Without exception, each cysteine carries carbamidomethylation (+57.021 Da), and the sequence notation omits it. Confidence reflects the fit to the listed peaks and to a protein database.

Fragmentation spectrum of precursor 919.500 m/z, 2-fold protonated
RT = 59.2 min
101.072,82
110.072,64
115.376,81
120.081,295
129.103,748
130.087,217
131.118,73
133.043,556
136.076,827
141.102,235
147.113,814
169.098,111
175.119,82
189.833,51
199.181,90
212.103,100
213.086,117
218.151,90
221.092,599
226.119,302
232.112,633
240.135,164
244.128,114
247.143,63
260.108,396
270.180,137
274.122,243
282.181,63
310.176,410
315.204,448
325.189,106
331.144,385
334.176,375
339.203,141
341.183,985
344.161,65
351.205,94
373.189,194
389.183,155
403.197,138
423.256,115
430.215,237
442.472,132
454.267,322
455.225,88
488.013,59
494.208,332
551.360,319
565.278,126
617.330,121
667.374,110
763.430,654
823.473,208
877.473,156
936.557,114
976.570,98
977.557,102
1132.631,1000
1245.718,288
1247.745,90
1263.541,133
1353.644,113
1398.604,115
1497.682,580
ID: YGLCVLGVVNPDKIYK
Estimated confidence: 99%
Other possibilities: none found
Modifications: only the fixed ones; Elemental formula: C85H136N20O23S; Theoretical neutral mass: 1836.9808 Da; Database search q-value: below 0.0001; Stretches of unproven order: Y1-G2, G7-V9, P11-D12
Fragment matches:
101.072,82 [?]
110.072,64 [?]
115.376,81 [?]
120.081,295 [?]
129.103,748 [y(1)-H2O]
130.087,217 [y(1)-NH3]
131.118,73 [?]
133.043,556 [Imm-C(cam)]
136.076,827 [Imm-Y]
141.102,235 [?]
147.113,814 [y(1)]
169.098,111 [?]
175.119,82 [?]
189.833,51 [?]
199.181,90 [?]
212.103,100 [?]
213.086,117 [?]
218.151,90 [?]
221.092,599 [b(2)]
226.119,302 [?]
232.112,633 [?]
240.135,164 [?]
244.128,114 [?]
247.143,63 [?]
260.108,396 [?]
270.180,137 [VLG internal]
274.122,243 [?]
282.181,63 [?]
310.176,410 [y(2)]
315.204,448 [?]
325.189,106 [?]
331.144,385 [GLC internal]
334.176,375 [b(3)]
339.203,141 [?]
341.183,985 [PDK internal]
344.161,65 [?]
351.205,94 [?]
373.189,194 [LCV internal]
389.183,155 [?]
403.197,138 [?]
423.256,115 [y(3)]
430.215,237 [GLCV internal]
442.472,132 [?]
454.267,322 [PDKI internal]
455.225,88 [NPDK internal]
488.013,59 [?]
494.208,332 [b(4)]
551.360,319 [y(4)]
565.278,126 [?]
617.330,121 [PDKIY internal]
667.374,110 [?]
763.430,654 [y(6)]
823.473,208 [?]
877.473,156 [y(7)]
936.557,114 [?]
976.570,98 [?]
977.557,102 [?]
1132.631,1000 [y(10)]
1245.718,288 [y(11)]
1247.745,90 [?]
1263.541,133 [?]
1353.644,113 [?]
1398.604,115 [?]
1497.682,580 [?]

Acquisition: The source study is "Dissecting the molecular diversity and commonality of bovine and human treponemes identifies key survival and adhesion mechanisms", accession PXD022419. Cleaved with trypsin. Instrument: Q Exactive.